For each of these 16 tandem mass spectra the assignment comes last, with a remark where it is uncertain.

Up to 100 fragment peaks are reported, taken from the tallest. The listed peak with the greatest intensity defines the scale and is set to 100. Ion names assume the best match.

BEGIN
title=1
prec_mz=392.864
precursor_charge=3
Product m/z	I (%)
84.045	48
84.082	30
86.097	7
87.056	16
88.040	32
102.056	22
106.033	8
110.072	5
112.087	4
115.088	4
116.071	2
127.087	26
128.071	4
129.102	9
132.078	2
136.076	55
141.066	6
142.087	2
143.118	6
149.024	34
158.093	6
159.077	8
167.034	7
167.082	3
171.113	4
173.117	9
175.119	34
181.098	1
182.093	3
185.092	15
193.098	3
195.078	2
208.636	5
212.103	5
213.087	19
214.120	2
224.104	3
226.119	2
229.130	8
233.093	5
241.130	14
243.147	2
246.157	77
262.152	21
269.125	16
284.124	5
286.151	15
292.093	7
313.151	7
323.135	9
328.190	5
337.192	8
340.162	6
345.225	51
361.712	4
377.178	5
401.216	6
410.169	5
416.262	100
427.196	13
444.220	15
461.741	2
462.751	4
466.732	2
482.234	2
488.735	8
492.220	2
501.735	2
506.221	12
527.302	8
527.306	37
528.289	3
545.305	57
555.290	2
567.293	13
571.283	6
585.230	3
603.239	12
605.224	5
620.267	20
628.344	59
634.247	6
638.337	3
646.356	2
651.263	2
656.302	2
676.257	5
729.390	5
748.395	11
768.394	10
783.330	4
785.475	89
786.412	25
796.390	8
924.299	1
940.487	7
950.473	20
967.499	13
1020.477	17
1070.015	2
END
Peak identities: none made
Best candidate: no peptide assigned

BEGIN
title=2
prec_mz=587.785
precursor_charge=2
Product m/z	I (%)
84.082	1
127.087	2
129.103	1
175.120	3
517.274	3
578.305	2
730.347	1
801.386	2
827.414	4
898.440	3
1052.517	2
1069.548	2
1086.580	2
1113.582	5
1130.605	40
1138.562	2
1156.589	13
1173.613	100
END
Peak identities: none made
Best candidate: no confident match

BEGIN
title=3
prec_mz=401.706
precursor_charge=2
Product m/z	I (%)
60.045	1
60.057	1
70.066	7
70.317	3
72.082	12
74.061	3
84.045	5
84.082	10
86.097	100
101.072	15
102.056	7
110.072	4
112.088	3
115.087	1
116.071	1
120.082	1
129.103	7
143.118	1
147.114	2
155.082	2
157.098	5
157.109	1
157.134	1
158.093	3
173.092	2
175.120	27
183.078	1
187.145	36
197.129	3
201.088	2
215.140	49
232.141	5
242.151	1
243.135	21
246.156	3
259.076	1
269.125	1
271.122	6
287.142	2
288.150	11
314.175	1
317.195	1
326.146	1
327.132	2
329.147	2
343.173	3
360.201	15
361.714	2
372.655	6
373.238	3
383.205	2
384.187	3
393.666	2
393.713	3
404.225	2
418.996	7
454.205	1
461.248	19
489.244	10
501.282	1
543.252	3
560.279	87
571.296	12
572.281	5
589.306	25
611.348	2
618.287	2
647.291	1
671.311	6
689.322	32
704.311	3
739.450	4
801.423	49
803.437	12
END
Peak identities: 175.120 is y1; 232.141 is y2; 360.201 is y3; 489.244 is y4; 560.279 is y5; 689.322 is y6; 243.135 is b2; 314.175 is b3; 157.109 is y1-H2O; 158.093 is y1-NH3; 343.173 is y3-NH3; 543.252 is y5-NH3; 671.311 is y6-H2O; 215.140 is a2; 173.092 is internal EA-CO; 183.078 is internal EA-H2O; 201.088 is internal EA; 329.147 is internal AEQ; 84.045 is imm E-H2O; 86.097 is imm L/I; 101.072 is imm Q; 102.056 is imm E; 112.088 is imm R-NH3
Best candidate: LEAEQGR
Certainty: fairly confident, 95%

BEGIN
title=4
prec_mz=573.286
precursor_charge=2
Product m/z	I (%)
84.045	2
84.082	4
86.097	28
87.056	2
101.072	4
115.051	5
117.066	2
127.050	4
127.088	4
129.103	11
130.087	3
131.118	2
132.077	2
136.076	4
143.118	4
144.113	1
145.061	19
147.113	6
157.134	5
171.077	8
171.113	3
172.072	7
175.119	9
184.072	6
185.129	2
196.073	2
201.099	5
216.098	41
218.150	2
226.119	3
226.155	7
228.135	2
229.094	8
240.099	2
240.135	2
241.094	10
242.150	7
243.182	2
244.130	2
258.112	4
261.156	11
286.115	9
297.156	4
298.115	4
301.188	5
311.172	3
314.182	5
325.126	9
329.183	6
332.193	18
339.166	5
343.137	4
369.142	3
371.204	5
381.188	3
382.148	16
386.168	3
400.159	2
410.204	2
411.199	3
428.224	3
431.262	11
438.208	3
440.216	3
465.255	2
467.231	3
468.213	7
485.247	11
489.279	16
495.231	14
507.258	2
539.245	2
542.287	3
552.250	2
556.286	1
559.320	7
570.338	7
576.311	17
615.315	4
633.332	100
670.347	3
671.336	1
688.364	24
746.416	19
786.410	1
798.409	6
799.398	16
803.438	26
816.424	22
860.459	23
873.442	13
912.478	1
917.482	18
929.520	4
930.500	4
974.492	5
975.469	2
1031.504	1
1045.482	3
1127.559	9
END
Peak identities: none made
Best candidate: unassigned

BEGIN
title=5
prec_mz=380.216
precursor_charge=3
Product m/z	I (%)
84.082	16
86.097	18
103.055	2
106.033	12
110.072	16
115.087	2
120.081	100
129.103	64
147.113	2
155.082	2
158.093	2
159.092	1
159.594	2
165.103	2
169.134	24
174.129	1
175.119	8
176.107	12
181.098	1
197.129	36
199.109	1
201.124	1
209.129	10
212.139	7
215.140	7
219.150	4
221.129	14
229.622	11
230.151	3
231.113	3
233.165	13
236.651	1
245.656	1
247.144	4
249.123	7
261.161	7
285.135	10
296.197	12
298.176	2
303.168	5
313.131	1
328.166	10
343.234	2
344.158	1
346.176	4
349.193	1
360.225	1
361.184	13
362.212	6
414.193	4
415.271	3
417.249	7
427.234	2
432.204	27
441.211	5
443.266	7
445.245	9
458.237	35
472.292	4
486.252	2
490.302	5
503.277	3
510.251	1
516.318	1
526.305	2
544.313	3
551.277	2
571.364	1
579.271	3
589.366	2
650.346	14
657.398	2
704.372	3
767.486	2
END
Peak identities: none made
Best candidate: unknown

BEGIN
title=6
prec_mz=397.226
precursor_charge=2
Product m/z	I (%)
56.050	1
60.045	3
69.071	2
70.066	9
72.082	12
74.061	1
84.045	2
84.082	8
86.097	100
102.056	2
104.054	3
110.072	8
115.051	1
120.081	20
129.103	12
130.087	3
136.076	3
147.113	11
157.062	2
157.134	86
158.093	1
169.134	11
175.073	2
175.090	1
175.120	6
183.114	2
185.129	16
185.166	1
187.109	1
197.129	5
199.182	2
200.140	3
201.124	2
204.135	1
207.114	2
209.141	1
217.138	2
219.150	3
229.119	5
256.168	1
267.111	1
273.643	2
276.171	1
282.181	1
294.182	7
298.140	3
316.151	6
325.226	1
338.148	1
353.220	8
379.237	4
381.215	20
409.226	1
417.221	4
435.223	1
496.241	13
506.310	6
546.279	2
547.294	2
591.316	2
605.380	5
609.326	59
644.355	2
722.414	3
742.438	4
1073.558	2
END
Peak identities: 147.113 is y1; 294.182 is y2; 381.215 is y3; 496.241 is y4; 609.326 is y5; 722.414 is y6; 185.129 is b2; 129.103 is y1-H2O; 130.087 is y1-NH3; 276.171 is y2-H2O; 591.316 is y5-H2O; 157.134 is a2; 201.124 is internal LD-CO; 229.119 is internal LD; 298.140 is internal LDS-H2O; 316.151 is internal LDS; 60.045 is imm S; 84.082 is imm K-NH3; 86.097 is imm L/I; 120.081 is imm F
Best candidate: AILDSFK
Certainty: fairly confident, 95%

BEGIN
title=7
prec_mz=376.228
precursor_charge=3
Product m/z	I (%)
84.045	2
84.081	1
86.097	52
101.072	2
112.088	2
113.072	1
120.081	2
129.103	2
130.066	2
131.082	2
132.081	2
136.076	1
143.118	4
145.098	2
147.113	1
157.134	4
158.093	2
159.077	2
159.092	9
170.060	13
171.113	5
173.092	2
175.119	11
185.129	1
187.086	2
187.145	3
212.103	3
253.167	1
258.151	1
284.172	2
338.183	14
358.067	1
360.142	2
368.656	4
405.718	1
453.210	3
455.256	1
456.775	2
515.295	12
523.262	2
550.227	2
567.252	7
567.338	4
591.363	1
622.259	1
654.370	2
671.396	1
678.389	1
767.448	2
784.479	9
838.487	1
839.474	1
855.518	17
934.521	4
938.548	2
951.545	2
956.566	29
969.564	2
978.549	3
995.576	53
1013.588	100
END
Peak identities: 175.119 is y1; 515.295 is y5; 258.151 is y5++; 671.396 is y6; 784.479 is y7; 855.518 is y8; 956.566 is y9; 1013.588 is y10; 171.113 is b2; 158.093 is y1-NH3; 654.370 is y6-NH3; 767.448 is y7-NH3; 838.487 is y8-NH3; 938.548 is y9-H2O; 995.576 is y10-H2O; 143.118 is a2; 131.082 is internal GT-CO; 145.098 is internal TA-CO; 157.134 is internal AL-CO; 159.077 is internal GT; 173.092 is internal TA; 185.129 is internal AL; 86.097 is imm L/I; 112.088 is imm R-NH3
Best candidate: LGTALRPAATR
Certainty: fairly confident, 95%

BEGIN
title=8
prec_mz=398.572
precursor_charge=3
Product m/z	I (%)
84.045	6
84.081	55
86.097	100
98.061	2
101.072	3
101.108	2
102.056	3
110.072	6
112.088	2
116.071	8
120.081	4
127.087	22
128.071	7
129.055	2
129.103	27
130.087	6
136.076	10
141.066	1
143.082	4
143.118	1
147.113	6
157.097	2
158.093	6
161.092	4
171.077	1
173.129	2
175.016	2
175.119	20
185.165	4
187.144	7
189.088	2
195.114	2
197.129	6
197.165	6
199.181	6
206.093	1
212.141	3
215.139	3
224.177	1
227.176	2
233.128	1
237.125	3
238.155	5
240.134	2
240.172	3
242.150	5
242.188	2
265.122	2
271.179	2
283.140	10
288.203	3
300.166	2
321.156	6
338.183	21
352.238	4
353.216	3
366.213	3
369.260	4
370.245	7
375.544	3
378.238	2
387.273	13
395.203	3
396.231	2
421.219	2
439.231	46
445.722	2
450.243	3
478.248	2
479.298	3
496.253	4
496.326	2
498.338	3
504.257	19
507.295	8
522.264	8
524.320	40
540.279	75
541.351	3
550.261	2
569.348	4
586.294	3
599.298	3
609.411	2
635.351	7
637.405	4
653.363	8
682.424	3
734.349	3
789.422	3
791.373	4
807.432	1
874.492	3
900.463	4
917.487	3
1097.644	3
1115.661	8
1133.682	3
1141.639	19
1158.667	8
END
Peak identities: 175.119 is y1; 288.203 is y2; 387.273 is y3; 541.351 is y5; 271.179 is y5++; 215.139 is b2; 653.363 is b7; 807.432 is b9; 158.093 is y1-NH3; 369.260 is y3-H2O; 370.245 is y3-NH3; 524.320 is y5-NH3; 197.129 is b2-H2O; 635.351 is b7-H2O; 789.422 is b9-H2O; 187.144 is a2; 86.097 is imm L/I; 112.088 is imm R-NH3
Best candidate: TINGGLPGPVLR
Certainty: doubtful, 35%

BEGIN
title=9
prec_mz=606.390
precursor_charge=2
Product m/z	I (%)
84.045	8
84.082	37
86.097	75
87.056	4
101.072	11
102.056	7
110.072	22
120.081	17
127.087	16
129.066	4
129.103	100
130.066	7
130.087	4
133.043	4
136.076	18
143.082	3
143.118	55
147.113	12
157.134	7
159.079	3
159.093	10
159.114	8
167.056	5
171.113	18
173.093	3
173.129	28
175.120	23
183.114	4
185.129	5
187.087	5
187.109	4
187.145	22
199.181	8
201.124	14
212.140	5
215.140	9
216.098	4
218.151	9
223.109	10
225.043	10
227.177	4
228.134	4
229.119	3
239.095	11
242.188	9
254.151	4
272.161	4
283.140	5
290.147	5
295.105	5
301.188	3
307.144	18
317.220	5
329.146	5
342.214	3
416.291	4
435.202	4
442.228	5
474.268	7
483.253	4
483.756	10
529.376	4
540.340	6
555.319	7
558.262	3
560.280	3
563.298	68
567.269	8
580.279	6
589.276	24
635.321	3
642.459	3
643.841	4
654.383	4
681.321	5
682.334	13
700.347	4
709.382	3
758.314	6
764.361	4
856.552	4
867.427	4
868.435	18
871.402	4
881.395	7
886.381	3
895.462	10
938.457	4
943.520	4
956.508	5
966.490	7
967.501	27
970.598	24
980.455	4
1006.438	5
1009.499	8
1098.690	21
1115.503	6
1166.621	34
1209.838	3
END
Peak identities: 147.113 is y1; 218.151 is y2; 317.220 is y3; 416.291 is y4; 529.376 is y5; 642.459 is y6; 856.552 is y8; 970.598 is y9; 1098.690 is y10; 242.188 is b2; 342.214 is b6++; 129.103 is y1-H2O; 130.087 is y1-NH3; 201.124 is y2-NH3; 84.082 is imm K-NH3; 86.097 is imm L/I; 87.056 is imm N
Best candidate: IKNDVILVVAK
Certainty: confident, 99%

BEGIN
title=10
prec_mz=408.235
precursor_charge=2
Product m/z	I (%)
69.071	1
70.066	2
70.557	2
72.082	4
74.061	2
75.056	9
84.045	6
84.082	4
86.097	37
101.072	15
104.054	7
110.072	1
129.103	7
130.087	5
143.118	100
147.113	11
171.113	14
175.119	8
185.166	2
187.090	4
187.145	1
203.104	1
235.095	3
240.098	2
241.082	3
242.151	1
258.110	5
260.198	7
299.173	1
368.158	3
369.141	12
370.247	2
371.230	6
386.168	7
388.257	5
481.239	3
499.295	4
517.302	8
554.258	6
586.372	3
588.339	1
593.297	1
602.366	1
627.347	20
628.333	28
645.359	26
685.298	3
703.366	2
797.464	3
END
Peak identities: 147.113 is y1; 260.198 is y2; 388.257 is y3; 517.302 is y4; 645.359 is y5; 171.113 is b2; 299.173 is b3; 129.103 is y1-H2O; 130.087 is y1-NH3; 370.247 is y3-H2O; 371.230 is y3-NH3; 627.347 is y5-H2O; 628.333 is y5-NH3; 143.118 is a2; 240.098 is internal QE-H2O; 242.151 is internal IQ; 258.110 is internal QE; 368.158 is internal QEQ-H2O; 386.168 is internal QEQ; 84.045 is imm E-H2O; 84.082 is imm K-NH3; 86.097 is imm L/I; 101.072 is imm Q
Best candidate: GIQEQLK
Certainty: leaning, 80%

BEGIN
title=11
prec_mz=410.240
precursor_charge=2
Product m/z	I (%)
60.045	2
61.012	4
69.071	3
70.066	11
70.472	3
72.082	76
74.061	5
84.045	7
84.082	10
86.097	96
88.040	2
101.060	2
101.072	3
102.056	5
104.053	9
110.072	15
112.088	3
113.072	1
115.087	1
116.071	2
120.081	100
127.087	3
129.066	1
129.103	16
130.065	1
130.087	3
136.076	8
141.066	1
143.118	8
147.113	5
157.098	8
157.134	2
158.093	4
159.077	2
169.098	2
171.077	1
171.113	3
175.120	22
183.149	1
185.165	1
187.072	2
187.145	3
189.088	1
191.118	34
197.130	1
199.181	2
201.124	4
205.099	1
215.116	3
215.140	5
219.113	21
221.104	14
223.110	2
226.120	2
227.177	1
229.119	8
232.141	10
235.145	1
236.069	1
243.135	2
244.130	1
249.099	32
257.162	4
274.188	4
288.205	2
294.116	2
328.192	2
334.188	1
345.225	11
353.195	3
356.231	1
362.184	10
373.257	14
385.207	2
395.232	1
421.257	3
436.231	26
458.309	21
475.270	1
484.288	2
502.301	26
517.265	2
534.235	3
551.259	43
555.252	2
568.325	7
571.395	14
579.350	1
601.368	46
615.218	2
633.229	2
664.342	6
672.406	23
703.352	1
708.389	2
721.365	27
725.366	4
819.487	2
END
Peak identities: 175.120 is y1; 274.188 is y2; 373.257 is y3; 502.301 is y4; 601.368 is y5; 672.406 is y6; 219.113 is b2; 158.093 is y1-NH3; 257.162 is y2-NH3; 356.231 is y3-NH3; 484.288 is y4-H2O; 328.192 is y6-NH3++; 191.118 is a2; 143.118 is internal AV-CO; 171.113 is internal AV; 201.124 is internal VE-CO; 229.119 is internal VE; 72.082 is imm V; 84.045 is imm E-H2O; 102.056 is imm E; 112.088 is imm R-NH3; 120.081 is imm F
Best candidate: FAVEVVR
Certainty: fairly confident, 95%

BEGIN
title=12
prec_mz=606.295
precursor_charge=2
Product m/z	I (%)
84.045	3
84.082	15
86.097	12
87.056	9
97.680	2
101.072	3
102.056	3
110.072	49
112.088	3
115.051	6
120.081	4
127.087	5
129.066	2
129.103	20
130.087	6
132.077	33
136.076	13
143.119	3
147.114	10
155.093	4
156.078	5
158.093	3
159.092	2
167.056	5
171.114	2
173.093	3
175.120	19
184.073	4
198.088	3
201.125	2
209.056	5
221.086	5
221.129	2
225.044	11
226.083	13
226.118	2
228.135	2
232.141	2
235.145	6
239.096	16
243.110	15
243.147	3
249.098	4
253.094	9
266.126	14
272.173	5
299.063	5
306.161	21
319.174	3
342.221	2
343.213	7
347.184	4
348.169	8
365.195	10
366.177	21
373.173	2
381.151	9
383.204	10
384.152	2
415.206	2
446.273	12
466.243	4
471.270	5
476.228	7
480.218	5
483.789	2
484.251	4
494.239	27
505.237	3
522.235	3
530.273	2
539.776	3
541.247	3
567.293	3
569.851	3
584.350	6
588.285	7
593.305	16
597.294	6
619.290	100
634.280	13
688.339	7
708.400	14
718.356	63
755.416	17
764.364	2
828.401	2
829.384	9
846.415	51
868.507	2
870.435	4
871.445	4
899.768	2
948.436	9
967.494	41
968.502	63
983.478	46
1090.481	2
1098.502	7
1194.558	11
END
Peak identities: 175.120 is y1; 306.161 is y2; 522.235 is y4; 619.290 is y5; 718.356 is y6; 846.415 is y7; 983.478 is y8; 1098.502 is y9; 366.177 is b3; 494.239 is b4; 593.305 is b5; 158.093 is y1-NH3; 828.401 is y7-H2O; 829.384 is y7-NH3; 541.247 is y9-NH3++; 348.169 is b3-H2O; 476.228 is b4-H2O; 201.125 is a2; 466.243 is a4; 597.294 is p-H2O++; 228.135 is internal QV; 253.094 is internal DH; 266.126 is internal HQ; 365.195 is internal HQV; 381.151 is internal DHQ; 480.218 is internal DHQV; 84.045 is imm E-H2O; 86.097 is imm L/I; 101.072 is imm Q; 102.056 is imm E; 110.072 is imm H; 112.088 is imm R-NH3
Best candidate: LDHQVPSEMR
Certainty: confident, 98%

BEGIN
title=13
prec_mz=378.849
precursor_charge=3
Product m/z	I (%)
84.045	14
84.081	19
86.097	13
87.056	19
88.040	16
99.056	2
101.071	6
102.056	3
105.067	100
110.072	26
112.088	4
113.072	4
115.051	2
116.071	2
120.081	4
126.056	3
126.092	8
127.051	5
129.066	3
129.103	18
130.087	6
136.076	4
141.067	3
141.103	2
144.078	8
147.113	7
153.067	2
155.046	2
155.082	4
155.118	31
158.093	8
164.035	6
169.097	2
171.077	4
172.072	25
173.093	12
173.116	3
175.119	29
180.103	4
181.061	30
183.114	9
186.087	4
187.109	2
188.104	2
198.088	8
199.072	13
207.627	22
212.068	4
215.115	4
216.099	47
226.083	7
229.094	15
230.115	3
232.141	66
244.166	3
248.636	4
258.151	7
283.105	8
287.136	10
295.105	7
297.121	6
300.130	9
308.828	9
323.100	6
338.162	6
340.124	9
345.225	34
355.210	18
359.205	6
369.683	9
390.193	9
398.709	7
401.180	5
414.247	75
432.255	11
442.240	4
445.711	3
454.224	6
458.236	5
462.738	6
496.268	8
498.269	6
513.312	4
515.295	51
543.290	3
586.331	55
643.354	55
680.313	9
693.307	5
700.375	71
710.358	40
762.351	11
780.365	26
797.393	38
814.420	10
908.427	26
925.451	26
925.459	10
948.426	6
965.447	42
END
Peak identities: none made
Best candidate: unassigned

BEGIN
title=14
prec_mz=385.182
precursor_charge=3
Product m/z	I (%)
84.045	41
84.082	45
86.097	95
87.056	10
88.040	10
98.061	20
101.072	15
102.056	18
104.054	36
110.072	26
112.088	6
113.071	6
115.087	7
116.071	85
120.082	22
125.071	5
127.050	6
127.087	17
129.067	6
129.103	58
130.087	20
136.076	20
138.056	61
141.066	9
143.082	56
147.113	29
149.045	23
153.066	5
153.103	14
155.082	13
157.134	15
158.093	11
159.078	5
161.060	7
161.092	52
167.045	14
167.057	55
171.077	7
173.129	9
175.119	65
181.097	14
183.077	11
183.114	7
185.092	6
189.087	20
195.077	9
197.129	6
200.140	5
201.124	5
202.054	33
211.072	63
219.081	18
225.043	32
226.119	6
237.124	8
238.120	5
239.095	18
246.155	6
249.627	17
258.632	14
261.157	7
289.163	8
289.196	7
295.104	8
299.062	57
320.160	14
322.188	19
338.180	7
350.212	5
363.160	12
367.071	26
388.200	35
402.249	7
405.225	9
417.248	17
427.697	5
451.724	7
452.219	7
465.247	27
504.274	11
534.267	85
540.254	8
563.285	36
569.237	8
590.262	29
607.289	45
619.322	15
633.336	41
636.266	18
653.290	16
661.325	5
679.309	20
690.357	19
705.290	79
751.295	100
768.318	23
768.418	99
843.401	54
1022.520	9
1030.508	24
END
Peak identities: none made
Best candidate: unknown

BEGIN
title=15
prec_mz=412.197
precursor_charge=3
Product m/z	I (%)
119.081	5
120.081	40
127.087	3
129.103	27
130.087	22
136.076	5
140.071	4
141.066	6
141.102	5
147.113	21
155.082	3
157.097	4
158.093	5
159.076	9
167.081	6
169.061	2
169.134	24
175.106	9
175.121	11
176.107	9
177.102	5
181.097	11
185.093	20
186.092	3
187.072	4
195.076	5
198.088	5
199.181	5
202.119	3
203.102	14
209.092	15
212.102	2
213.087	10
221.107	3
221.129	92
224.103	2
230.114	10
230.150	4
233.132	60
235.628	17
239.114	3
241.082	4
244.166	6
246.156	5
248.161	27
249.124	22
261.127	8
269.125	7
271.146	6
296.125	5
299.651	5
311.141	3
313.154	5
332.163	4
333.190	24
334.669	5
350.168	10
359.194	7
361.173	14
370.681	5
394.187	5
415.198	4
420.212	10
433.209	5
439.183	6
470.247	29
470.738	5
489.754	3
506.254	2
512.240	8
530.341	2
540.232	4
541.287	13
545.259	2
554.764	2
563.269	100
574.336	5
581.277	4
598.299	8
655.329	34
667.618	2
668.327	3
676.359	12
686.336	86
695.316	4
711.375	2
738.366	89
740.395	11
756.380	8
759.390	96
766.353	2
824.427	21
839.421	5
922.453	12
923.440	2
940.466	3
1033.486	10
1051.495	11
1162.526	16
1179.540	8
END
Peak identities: none made
Best candidate: not identified

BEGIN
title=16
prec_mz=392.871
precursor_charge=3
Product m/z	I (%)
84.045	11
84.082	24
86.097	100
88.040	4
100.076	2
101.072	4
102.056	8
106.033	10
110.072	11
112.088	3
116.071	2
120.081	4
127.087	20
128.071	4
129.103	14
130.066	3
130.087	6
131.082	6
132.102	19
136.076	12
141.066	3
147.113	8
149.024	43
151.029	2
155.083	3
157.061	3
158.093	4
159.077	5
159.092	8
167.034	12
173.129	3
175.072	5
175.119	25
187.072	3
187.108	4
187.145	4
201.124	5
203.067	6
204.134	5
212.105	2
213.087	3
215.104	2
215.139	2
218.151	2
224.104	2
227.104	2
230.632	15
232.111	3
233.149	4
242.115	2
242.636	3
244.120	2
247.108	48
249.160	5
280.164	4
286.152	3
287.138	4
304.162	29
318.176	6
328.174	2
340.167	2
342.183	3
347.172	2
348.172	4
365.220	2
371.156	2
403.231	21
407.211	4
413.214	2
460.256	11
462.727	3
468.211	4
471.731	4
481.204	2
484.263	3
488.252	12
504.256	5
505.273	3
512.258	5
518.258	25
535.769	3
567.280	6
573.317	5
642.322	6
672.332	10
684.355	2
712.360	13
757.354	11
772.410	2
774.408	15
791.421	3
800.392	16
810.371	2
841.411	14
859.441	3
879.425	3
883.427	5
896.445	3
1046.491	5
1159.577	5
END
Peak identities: none made
Best candidate: not identified

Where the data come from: Taxon: Enterobacter cloacae. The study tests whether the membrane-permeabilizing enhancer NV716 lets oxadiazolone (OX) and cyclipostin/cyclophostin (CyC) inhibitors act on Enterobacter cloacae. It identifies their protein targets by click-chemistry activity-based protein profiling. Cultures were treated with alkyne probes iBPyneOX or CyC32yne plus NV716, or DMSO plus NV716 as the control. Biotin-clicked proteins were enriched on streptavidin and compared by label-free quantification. Cells treated overnight with probe plus NV716 were bead-lysed, clicked to desthiobiotin-PEG3-azide and enriched on streptavidin. Proteins ran briefly into a NuPAGE gel and were trypsin digested. LC-MS/MS ran on a Q Exactive Plus with HCD, label-free quantification. Enzyme: trypsin. The mass spectrometer used for acquisition was Q Exactive Plus. Peaks come from MaxQuant's processed lists, in which most multiply charged fragments are given as 1+.